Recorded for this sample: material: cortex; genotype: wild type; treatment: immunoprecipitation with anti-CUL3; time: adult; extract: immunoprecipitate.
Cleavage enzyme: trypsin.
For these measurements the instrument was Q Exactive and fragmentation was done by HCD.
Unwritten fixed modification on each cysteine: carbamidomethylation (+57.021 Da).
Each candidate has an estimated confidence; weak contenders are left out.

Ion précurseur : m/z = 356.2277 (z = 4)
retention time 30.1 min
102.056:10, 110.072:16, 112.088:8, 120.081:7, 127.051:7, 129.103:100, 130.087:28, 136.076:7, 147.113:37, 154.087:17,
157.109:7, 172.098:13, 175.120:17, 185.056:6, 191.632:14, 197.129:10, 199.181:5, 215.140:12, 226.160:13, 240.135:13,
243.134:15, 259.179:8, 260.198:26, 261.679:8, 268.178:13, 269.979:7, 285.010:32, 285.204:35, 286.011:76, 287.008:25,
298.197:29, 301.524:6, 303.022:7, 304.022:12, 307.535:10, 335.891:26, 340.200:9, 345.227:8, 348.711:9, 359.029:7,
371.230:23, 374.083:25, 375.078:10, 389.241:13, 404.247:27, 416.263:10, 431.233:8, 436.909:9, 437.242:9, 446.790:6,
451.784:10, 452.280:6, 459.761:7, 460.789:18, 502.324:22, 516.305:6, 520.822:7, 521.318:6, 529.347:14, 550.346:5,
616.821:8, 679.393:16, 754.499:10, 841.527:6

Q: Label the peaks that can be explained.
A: imm(E) 102.056, imm(R-17) 112.088, y1-18 129.103, y1-17 130.087, y1 147.113, b3^2 191.632, y2 260.198, b2-17 268.178, b2 285.204, b6^2 340.200, b9^3 345.227, y3-18 371.230, y3 389.241, b7^2 404.247, b8-18^2 451.784, b8-17^2 452.280, b8^2 460.789, y4 502.324, y9^2 520.822, b5 550.346, b6 679.393

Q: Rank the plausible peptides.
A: RKPPAEKIIEIK [confident]

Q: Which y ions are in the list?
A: y1, y2, y3, y4 and y9.

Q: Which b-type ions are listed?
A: b2, b3, b5, b6, b7, b8 and b9.

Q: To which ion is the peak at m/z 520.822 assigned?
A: Peak m/z 520.822 -> y9^2: the last 9 residues (PAEKIIEIK), charge 2+.

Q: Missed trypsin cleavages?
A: Yes; the enzyme missed 2, after R1 and K7.